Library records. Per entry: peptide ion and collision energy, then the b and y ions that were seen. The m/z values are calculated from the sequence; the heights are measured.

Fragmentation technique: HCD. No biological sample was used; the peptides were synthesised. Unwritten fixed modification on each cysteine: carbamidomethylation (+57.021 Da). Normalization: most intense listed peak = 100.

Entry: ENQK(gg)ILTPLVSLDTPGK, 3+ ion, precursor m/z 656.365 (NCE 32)
BEGIN PEAKS
1240.715 → 3 y12
1151.642 → 4 b9
1127.631 → 9 y11
1026.583 → 55 y10
941.505 → 13 b7
929.530 → 24 y9
840.457 → 10 b6
816.446 → 77 y8
798.472 → 24 y14++
783.430 → 4 b13++
727.373 → 15 b5
717.378 → 100 y7
630.346 → 21 y6
614.289 → 6 b4
564.319 → 5 y11++
519.783 → 3 b8++
517.262 → 22 y5
513.795 → 39 y10++
471.256 → 4 b7++
408.727 → 1 y8++
402.235 → 32 y4
372.151 → 4 b3
364.190 → 2 b5++
301.187 → 82 y3
244.093 → 6 b2
204.134 → 9 y2
147.113 → 9 y1
END PEAKS

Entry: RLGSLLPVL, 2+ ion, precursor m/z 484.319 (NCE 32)
BEGIN PEAKS
836.535 → 12 b8
641.423 → 27 y6
640.414 → 100 b6
527.330 → 23 b5
414.246 → 1 b4
369.237 → 2 b7++
328.223 → 15 y3
320.711 → 3 b6++
231.170 → 3 y2
132.102 → 8 y1
END PEAKS

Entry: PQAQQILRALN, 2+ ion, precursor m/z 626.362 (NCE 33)
BEGIN PEAKS
1154.664 → 11 y10
1119.663 → 2 b10
1026.605 → 64 y9
1006.579 → 4 b9
955.568 → 21 y8
935.542 → 2 b8
827.510 → 22 y7
779.441 → 2 b7
699.451 → 19 y6
666.357 → 6 b6
586.367 → 24 y5
577.836 → 2 y10++
560.335 → 20 b10++
553.273 → 9 b5
503.793 → 53 b9++
473.283 → 20 y4
468.275 → 24 b8++
425.214 → 13 b4
317.182 → 1 y3
297.156 → 36 b3
246.145 → 3 y2
226.119 → 100 b2
133.061 → 12 y1
END PEAKS

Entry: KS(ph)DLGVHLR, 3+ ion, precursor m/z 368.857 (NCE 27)
BEGIN PEAKS
694.436 → 6 y6
680.302 → 2 b6
581.352 → 75 y5
581.233 → 3 b5
524.330 → 17 y4
488.734 → 2 y8++
425.262 → 100 y3
411.128 → 8 b3
405.235 → 8 y7++
347.722 → 36 y6++
291.180 → 23 y5++
288.203 → 58 y2
262.669 → 12 y4++
213.135 → 84 y3++
175.119 → 29 y1
END PEAKS

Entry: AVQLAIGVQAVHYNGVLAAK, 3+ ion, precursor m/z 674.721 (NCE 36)
BEGIN PEAKS
1426.780 → 15 y14
1142.632 → 20 y11
1071.595 → 27 y10
972.526 → 73 y9
835.467 → 35 y8
805.954 → 12 y16++
770.436 → 17 y15++
713.894 → 52 y14++
672.404 → 20 y7
486.767 → 14 y9++
483.293 → 10 b5
412.255 → 21 b4
402.271 → 11 y4
299.171 → 100 b3
289.187 → 29 y3
218.150 → 36 y2
171.113 → 67 b2
147.113 → 41 y1
END PEAKS

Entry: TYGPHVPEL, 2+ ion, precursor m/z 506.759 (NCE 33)
BEGIN PEAKS
911.462 → 7 y8
881.415 → 54 b8
752.373 → 12 b7
748.399 → 54 y7
691.377 → 7 y6
655.320 → 98 b6
594.325 → 12 y5
556.251 → 47 b5
457.266 → 13 y4
376.690 → 13 b7++
358.197 → 74 y3
346.192 → 2 y6++
328.164 → 7 b6++
322.140 → 12 b3
278.629 → 3 b5++
265.118 → 49 b2
261.145 → 10 y2
132.102 → 100 y1
END PEAKS